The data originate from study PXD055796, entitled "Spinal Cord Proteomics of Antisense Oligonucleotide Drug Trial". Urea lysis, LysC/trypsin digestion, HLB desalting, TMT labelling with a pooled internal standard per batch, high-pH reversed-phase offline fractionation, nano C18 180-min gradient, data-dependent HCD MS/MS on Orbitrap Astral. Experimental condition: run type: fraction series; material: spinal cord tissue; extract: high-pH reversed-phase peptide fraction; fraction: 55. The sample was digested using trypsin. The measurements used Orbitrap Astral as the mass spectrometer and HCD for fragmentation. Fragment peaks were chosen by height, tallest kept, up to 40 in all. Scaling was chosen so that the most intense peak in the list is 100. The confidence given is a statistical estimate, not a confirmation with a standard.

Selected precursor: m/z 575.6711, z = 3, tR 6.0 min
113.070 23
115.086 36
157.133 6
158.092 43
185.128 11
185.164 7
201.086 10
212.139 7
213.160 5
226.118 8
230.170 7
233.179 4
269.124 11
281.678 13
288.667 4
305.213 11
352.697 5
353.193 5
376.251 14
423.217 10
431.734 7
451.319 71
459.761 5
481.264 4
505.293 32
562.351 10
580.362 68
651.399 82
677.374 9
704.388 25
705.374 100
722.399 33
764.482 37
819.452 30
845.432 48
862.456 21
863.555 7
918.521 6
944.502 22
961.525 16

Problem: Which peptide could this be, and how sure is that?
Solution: [TMTpro]-AEAER[Deamidated]VLAEK[TMTpro] [good]

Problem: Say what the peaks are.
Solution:
157.133 LA-CO internal
185.128 LA internal
185.164 VL-CO internal
201.086 EA internal
213.160 VL internal
281.678 y_2-H2O++
305.213 tag ion
376.251 b_1
423.217 b_5-NH3++
431.734 b_5++
451.319 y_1
481.264 b_6++
505.293 b_2
562.351 y_2-H2O
580.362 y_2
651.399 y_3
677.374 a_4
705.374 b_4
764.482 y_4
845.432 b_5-NH3
862.456 b_5
863.555 y_5
944.502 b_6-NH3
961.525 b_6

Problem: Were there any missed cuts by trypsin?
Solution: Zero.